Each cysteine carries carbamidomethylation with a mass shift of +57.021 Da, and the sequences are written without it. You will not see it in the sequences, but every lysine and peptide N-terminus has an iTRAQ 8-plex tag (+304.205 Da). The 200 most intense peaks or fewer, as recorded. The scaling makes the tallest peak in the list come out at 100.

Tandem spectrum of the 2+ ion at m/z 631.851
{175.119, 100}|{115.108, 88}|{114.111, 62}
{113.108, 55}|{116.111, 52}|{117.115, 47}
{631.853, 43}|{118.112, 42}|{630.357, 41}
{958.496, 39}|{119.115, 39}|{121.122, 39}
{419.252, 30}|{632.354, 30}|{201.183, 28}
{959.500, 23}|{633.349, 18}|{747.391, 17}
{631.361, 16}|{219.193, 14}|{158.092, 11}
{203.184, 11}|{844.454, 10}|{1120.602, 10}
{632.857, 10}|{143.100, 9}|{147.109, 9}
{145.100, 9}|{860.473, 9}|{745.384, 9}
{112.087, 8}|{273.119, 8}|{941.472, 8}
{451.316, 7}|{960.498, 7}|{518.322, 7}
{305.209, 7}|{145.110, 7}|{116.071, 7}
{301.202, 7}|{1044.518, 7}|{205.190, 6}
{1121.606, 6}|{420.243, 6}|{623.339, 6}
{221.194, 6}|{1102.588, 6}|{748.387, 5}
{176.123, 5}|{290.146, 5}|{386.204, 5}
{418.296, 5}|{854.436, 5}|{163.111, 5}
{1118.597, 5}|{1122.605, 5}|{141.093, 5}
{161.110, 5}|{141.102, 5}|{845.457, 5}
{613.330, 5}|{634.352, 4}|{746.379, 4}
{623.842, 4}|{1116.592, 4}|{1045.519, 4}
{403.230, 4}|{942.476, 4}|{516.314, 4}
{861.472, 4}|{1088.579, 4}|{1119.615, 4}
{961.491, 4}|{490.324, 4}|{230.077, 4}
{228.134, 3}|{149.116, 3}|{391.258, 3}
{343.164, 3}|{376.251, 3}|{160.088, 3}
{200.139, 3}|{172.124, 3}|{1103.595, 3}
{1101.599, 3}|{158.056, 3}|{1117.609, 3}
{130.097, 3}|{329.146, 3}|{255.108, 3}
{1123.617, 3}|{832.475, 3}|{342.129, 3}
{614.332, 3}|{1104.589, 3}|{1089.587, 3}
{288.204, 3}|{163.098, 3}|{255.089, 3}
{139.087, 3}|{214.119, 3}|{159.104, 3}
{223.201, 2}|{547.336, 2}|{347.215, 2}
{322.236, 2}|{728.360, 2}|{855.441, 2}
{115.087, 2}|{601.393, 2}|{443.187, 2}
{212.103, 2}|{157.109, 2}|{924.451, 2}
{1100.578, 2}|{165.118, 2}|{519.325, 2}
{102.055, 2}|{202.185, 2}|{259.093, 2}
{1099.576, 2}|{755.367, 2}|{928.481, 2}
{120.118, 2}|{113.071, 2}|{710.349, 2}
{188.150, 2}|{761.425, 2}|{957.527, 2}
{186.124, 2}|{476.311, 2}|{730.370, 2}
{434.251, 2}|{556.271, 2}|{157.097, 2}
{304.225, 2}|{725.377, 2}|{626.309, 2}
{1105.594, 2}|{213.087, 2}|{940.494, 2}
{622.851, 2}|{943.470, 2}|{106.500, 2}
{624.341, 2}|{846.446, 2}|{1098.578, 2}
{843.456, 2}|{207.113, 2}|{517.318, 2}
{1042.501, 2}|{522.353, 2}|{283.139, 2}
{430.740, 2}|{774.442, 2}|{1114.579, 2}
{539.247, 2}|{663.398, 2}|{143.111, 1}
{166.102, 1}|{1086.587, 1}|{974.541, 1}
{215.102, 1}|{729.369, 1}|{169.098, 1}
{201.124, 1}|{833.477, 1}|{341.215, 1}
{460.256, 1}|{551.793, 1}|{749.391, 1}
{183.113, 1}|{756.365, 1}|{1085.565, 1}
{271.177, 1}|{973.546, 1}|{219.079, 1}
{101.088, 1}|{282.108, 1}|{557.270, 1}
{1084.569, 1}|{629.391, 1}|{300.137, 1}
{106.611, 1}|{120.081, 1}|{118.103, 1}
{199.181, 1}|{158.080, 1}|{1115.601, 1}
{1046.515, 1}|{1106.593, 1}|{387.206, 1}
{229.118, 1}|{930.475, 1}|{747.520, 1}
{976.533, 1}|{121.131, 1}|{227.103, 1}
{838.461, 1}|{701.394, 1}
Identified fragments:
| m/z | ion |
|---|---|
| 175.119 | y1 +R |
| 290.146 | y2 +D |
| 403.230 | y3 +L |
| 516.314 | y4 +L |
| 745.384 | y6 +DN |
| 844.454 | y7 +V |
| 419.252 | b1 +N |
| 518.322 | b2 +V |
| 747.391 | b4 +DN |
| 860.473 | b5 +L |
| 973.546 | b6 +L |
| 1088.579 | b7 +D |
| 157.109 | y1-H2O |
| 158.092 | y1-NH3 |
| 273.119 | y2-NH3 |
| 386.204 | y3-NH3 |
| 613.330 | y5-NH3 |
| 728.360 | y6-NH3 |
| 730.370 | b4-NH3 |
| 843.456 | b5-NH3 |
| 391.258 | a1 |
| 490.324 | a2 |
| 622.851 | precursor-H2O++ |
| 623.339 | precursor-NH3++ |
| 631.853 | precursor++ |
| 329.146 | internal-VDN |
| 341.215 | internal-NLL |
| 112.087 | immonium R-NH3 |
| 113.108 | reporter ion |
| 114.111 | reporter ion |
| 115.108 | reporter ion |
| 116.111 | reporter ion |
| 117.115 | reporter ion |
| 118.103 | reporter ion |
| 118.112 | reporter ion |
| 119.115 | reporter ion |
| 120.118 | reporter ion |
| 121.122 | reporter ion |
| 176.123 | y1 iso1 |
| 387.206 | y3-NH3 iso1 |
| 517.318 | y4 iso1 |
| 519.325 | b2 iso1 |
| 614.332 | y5-NH3 iso1 |
| 623.842 | precursor-NH3++ iso1 |
| 624.341 | precursor-NH3++ iso2 |
| 632.354 | precursor++ iso1 |
| 632.857 | precursor++ iso2 |
| 729.369 | y6-NH3 iso1 |
| 748.387 | b4 iso1 |
| 749.391 | b4 iso2 |
| 845.457 | y7 iso1 |
| 861.472 | b5 iso1 |
| 1089.587 | b7 iso1 |
Possible sequences:
1) NVDNLLDR | 0.99
Mods: only the fixed ones
Formula: C46[13C]7H91N16[15N]O18
Calculated monoisotopic mass: 1261.6933 Da
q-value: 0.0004
From protein: Photosystem I P700 chlorophyll a apoprotein A1 (psaA, B0JUY0)
Protein positions: 419-426
Species: Microcystis aeruginosa
Neutral mass: 1261.687 Da
Order taken from the database: D3-N4

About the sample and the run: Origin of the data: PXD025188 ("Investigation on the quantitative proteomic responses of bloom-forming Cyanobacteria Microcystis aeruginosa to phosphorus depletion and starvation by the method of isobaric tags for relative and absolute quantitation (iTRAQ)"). The sample comes from Microcystis aeruginosa. The sample: strain: FACHB-905; material: cells; medium: BG-11 with varied phosphorus; time: 7 days; mixed conditions: phosphorus 5.4 mg/L (2 replicates), 0.054 mg/L (3 replicates), 0 mg/L (3 replicates); fraction: SCX fraction 5. Digested with trypsin. Measured on Q Exactive HF (HCD).